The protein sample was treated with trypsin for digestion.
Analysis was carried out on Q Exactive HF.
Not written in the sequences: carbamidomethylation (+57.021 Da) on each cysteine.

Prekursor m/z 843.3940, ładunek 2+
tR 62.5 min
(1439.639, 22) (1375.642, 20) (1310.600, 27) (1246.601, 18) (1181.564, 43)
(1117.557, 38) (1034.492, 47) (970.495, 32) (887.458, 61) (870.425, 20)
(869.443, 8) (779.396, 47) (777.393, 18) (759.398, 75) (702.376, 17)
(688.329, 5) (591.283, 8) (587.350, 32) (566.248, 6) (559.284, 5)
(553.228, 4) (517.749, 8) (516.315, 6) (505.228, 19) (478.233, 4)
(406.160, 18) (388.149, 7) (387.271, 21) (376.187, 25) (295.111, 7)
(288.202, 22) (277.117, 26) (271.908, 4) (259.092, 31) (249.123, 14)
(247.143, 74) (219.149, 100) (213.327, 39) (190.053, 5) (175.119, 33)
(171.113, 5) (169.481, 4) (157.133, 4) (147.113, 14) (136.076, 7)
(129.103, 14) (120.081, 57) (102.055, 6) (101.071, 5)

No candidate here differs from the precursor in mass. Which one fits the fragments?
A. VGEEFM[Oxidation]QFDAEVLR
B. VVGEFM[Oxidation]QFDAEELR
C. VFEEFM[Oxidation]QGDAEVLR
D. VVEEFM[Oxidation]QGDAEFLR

Choose C, VFEEFM[Oxidation]QGDAEVLR. Compare the matched b and y ions: 6 for A, 2 for B, 17 for C and 2 for D.

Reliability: firm
Explained peaks:
a2: 219.149
y7: 759.398
b2: 247.143
y8: 887.458
Imm-F: 120.081
y9: 1034.492
y10: 1181.564
y10-64: 1117.557
y1: 175.119
y5: 587.350
y9-64: 970.495
int. EE: 259.092
y11: 1310.600
int. FE: 277.117
b3: 376.187
y12: 1439.639
y2: 288.202
y3: 387.271
y8-17: 870.425
y12-64: 1375.642
b4: 505.228
y11-64: 1246.601
int. FEE: 406.160
y6: 702.376
int. FE-28: 249.123
y9(2+): 517.749
y8-18: 869.443
y10(2+): 591.283
int. FEE-18: 388.149
int. FM[Oxidation]: 295.111
y4: 516.315
Imm-E: 102.055
Imm-Q: 101.071
y10-64(2+): 559.284
int. FEEF: 553.228